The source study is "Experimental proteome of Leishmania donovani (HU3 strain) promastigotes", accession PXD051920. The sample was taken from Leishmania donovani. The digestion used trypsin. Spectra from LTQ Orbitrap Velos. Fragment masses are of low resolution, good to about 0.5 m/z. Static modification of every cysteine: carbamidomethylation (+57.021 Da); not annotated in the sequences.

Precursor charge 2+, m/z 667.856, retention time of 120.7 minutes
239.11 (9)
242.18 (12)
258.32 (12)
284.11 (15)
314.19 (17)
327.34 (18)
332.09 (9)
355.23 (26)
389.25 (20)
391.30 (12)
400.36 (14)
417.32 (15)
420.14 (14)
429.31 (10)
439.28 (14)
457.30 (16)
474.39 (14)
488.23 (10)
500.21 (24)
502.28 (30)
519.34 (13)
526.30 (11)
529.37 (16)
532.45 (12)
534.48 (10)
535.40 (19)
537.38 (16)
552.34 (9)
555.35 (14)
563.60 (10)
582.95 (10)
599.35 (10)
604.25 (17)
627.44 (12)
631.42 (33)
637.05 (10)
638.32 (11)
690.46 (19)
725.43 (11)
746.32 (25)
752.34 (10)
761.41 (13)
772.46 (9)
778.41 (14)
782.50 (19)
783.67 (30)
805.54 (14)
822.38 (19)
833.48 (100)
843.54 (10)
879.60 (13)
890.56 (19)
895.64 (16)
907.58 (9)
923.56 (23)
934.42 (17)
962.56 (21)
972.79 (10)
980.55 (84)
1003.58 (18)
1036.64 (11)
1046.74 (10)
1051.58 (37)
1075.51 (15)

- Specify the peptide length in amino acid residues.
  Residue count: 13.

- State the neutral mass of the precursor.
  It is 1333.697 Da, since (m/z − 1.00728) × 2 gives that value.

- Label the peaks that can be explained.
  631.42 (y6), 746.32 (y7 +D), 833.48 (y8 +S), 417.32 (y8 2+), 980.55 (y9 +F), 1051.58 (y10 +A), 526.30 (y10 2+), 582.95 (y11 2+ +I), 284.11 (b3 +LGI), 355.23 (b4 +A), 502.28 (b5 +F), 962.56 (y9-H2O), 327.34 (a4), 474.39 (a5)

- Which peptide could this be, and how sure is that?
  LGIAFSDNDIAAK, confident

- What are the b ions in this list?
  b3, b4 and b5.

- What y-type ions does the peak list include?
  y6, y7, y8, y9, y10 and y11.

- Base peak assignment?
  m/z 833.48 is labelled y8, which refers to the last 8 residues (SDNDIAAK), charge 1+.